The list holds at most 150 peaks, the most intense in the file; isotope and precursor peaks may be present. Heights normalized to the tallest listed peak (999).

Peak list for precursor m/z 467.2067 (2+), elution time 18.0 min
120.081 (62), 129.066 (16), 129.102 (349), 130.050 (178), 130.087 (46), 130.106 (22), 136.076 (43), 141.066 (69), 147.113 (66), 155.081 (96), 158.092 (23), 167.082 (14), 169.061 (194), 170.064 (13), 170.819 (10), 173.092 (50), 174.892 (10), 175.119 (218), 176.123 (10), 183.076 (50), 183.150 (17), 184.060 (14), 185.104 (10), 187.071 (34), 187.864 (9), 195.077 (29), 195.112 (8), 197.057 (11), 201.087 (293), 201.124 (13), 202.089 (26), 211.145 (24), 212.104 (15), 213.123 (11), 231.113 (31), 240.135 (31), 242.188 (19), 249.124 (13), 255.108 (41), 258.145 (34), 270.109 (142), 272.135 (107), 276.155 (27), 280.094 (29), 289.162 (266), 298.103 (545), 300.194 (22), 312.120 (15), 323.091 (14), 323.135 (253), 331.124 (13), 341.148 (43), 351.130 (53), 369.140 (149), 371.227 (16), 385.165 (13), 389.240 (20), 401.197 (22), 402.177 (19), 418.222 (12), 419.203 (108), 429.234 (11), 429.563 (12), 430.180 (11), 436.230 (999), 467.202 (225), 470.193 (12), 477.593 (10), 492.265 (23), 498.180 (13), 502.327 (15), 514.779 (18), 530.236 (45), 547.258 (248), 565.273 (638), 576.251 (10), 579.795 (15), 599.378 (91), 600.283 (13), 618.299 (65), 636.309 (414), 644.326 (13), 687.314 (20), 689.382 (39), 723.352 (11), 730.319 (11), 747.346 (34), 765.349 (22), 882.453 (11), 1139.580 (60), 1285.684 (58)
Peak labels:
* 175.119 = y1 +R
* 289.162 = y2 +N
* 436.230 = y3 +F
* 565.273 = y4 +E
* 636.309 = y5 +A
* 765.349 = y6 +E
* 169.061 = b2 +(pyro)-QG
* 298.103 = b3 +E
* 369.140 = b4 +A
* 498.180 = b5 +E
* 158.092 = y1-NH3
* 272.135 = y2-NH3
* 418.222 = y3-H2O
* 419.203 = y3-NH3
* 547.258 = y4-H2O
* 618.299 = y5-H2O
* 747.346 = y6-H2O
* 280.094 = b3-H2O
* 351.130 = b4-H2O
* 141.066 = a2
* 270.109 = a3
* 341.148 = a4
* 173.092 = int(EA-CO)
* 183.076 = int(EA-H2O)
* 187.071 = int(GE)
* 201.087 = int(EA)
* 120.081 = immonium F
* 170.064 = b2 isotope
* 176.123 = y1 isotope
* 202.089 = int(EA) isotope
First choice: (pyro)-QGEAEFNR
P(correct): 99%
Other candidates: -
Mods: cyclisation to pyroglutamate on the N-terminus | Molecular formula: C39H56N12O15 | Error: +0.0 ppm | Bond coverage: 6 of 7 | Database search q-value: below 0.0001 | Protein match: Alpha-actinin-4 (ACTN4, O43707) | Residues: 806-813 | Residues the ladder does not order: Q1-G2

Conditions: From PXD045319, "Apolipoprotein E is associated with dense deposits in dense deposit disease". The sample was taken from Homo sapiens. Experimental condition: material: laser-microdissected glomeruli (FFPE kidney biopsy). Cleaved with trypsin.